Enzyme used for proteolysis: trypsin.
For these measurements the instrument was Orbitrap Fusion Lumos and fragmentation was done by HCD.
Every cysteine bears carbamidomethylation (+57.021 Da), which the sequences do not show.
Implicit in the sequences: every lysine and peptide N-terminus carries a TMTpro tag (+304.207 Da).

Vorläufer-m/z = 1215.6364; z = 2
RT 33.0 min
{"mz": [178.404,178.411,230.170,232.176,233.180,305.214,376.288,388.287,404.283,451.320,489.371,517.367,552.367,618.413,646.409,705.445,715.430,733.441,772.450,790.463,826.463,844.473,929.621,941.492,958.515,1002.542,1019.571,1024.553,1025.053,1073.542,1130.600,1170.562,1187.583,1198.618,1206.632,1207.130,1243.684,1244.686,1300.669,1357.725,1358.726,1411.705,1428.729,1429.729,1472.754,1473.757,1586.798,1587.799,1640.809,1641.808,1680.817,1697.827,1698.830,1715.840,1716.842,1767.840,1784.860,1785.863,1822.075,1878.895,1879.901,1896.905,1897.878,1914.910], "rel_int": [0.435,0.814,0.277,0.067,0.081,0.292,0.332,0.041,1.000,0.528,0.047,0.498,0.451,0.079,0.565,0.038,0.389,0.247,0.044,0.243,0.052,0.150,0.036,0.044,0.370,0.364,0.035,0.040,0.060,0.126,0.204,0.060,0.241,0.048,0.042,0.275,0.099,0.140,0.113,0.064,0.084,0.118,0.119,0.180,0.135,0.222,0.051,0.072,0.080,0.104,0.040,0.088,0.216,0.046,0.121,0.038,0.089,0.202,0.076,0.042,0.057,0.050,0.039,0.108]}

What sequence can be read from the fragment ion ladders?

The precursor, m/z 1215.6364 with charge state 2+, has neutral mass 2429.258 Da.

The y series goes from the C-terminus, and its starting value is water plus a proton (19.018):
y1 451.320: +432.302 = K(+304.21)
y2 552.367: +101.047 = T
y3 715.430: +163.063 = Y
y4 844.473: +129.043 = E
y5 958.515: +114.042 = N
y6 1073.542: +115.027 = D
y7 1187.583: +114.041 = N
y8 1300.669: +113.086 = L/I
y9 1428.729: +128.060 = Q
y11 1640.809: +212.080 = perhaps D + P (order unknown)
y12 1697.827: +57.018 = G
y13 1784.860: +87.033 = S
Last y ion to whole peptide (MH+): 645.41 = an open gap

From a start of one proton (1.007), the b ions read from the N-terminal end:
b1 404.283: +403.276 = V with the terminal +304.21
b2 517.367: +113.084 = L/I
b3 646.409: +129.042 = E
b4 733.441: +87.032 = S
b5 790.463: +57.022 = G
b7 1002.542: +212.079 = perhaps D + P (order unknown)
b8 1130.600: +128.058 = Q
b9 1243.684: +113.084 = L/I
b10 1357.725: +114.041 = N
b11 1472.754: +115.029 = D
b12 1586.798: +114.044 = N
b13 1715.840: +129.042 = E
b14 1878.895: +163.055 = Y
Difference between MH+ less water and the last b ion: 533.36 = perhaps K(+304.21) + T (order unknown)

Partial sequence: VLESG<gap 212.079>QLNDNEYTK. L = Leu or Ile.

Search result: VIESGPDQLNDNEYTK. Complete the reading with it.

212.079 Da is PD, whose residues add up to 212.080.
Calculated mass 2429.257 Da; observed 2429.258 Da.

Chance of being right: 99%
Peak annotations:
- intact tag, 305.214
- a1, 376.288
- b1, 404.283
- y1, 451.320
- a2, 489.371
- b2, 517.367
- y2, 552.367
- a3, 618.413
- b3, 646.409
- a4, 705.445
- y3, 715.430
- b4, 733.441
- b5-H2O, 772.450
- b5, 790.463
- y4-H2O, 826.463
- y4, 844.473
- y5-NH3, 941.492
- y5, 958.515
- b7, 1002.542
- y6, 1073.542
- b8, 1130.600
- y7-NH3, 1170.562
- y7, 1187.583
- prec-H2O(2+), 1206.632
- prec-NH3(2+), 1207.130
- b9, 1243.684
- b9 M+1, 1244.686
- y8, 1300.669
- b10, 1357.725
- b10 M+1, 1358.726
- y9-NH3, 1411.705
- y9, 1428.729
- y9 M+1, 1429.729
- b11, 1472.754
- b11 M+1, 1473.757
- b12, 1586.798
- b12 M+1, 1587.799
- y11, 1640.809
- y11 M+1, 1641.808
- y12-NH3, 1680.817
- y12, 1697.827
- b13, 1715.840
- y13-NH3, 1767.840
- y13, 1784.860
- b14, 1878.895
- b14 M+1, 1879.901